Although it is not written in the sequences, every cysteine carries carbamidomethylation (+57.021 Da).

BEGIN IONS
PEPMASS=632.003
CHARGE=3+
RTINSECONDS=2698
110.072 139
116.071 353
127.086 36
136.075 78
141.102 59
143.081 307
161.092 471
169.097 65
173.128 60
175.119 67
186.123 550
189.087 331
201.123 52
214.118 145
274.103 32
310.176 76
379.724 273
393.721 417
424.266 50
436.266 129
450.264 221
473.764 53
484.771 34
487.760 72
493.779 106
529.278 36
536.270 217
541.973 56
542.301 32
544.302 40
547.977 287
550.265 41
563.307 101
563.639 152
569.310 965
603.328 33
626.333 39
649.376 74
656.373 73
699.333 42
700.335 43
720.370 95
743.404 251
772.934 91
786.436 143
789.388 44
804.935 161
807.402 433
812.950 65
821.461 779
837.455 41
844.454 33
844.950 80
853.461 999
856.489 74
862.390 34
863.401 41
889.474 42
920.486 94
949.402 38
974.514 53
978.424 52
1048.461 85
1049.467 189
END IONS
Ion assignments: y1+ +R (175.12), y4+ +EM(+15.99)V (550.27), y6+ +GL (720.37), y7+ +S (807.40), y8+ +L (920.49), y9++ +H (529.28), y14++ (804.94), y15++ +P (853.46), y15+++ (569.31), b2+ +ST (189.09), b8+ (837.46), b9+ +H (974.51), b9++ (487.76), b10++ +L (544.30), y6-CH4SO+ (656.37), y7-CH4SO+ (743.40), y7-H2O+ (789.39), y8-CH4SO+ (856.49), y14-CH4SO++ (772.93), y15-CH4SO++ (821.46), y15-H2O++ (844.45), y15-NH3++ (844.95), a2+ (161.09), p-NH3+++ (626.33), int(PGLR) (424.27), int(PGLRPQ) (649.38), imm. H (110.07)
Matches:
  STPGLRPQHLSGLEM(+15.99)VR | 99%
Formula: C80H136N26O25S
Calculated monoisotopic mass: 1892.9891 Da
Bonds covered: 8 of 16
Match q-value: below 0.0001
Protein: RNA 3'-terminal phosphate cyclase (RtcA, Q9D7H3)
Residues: 44-60
Organism: Mus musculus
Residues the ladder does not order: S1-T2, G4-Q8, G12-L13, E14-V16

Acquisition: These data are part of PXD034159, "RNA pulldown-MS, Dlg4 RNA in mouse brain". organism=Mus musculus. Conditions of this sample: material: brain lysate; extract: RNA pulldown eluate (biotin elution). Cleavage enzyme: trypsin. Run on Q Exactive HF.